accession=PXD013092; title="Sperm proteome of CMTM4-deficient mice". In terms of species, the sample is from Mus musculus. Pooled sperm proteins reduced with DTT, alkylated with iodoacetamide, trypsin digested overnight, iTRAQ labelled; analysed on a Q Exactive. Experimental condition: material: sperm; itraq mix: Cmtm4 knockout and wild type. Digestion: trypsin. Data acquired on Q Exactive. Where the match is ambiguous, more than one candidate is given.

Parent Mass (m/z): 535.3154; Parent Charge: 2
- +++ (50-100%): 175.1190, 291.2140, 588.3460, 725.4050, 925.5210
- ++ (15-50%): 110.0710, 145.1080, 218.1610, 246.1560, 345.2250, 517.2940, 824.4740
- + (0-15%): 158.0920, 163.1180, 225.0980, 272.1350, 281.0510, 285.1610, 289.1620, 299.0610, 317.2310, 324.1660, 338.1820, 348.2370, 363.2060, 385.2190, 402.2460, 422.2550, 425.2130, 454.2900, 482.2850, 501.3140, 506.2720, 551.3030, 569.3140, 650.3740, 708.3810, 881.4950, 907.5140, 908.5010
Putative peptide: [+144.1021]-TVHSVINR
Confidence: 0.70
Other possibilities: [+144.1021]-TVHSVLNR (confidence 0.30)
Leucine and isoleucine cannot be told apart here.
Measured neutral mass: 1068.616 Da
Peak annotations, taking the likeliest candidate: Imm-H = 110.0710 | tag ion = 145.1080 | y1-NH3 = 158.0920 | y1 = 175.1190 | a1 = 218.1610 | int(HS) = 225.0980 | b1 = 246.1560 | y2-NH3 = 272.1350 | b4^2 = 285.1610 | y2 = 289.1620 | a2 = 317.2310 | int(VHS) = 324.1660 | b2 = 345.2250 | y6^2 = 363.2060 | y3-NH3 = 385.2190 | y3 = 402.2460 | a3 = 454.2900 | b3 = 482.2850 | y4 = 501.3140 | b4-H2O = 551.3030 | b4 = 569.3140 | y5 = 588.3460 | b5-H2O = 650.3740 | y6-NH3 = 708.3810 | y6 = 725.4050 | y7 = 824.4740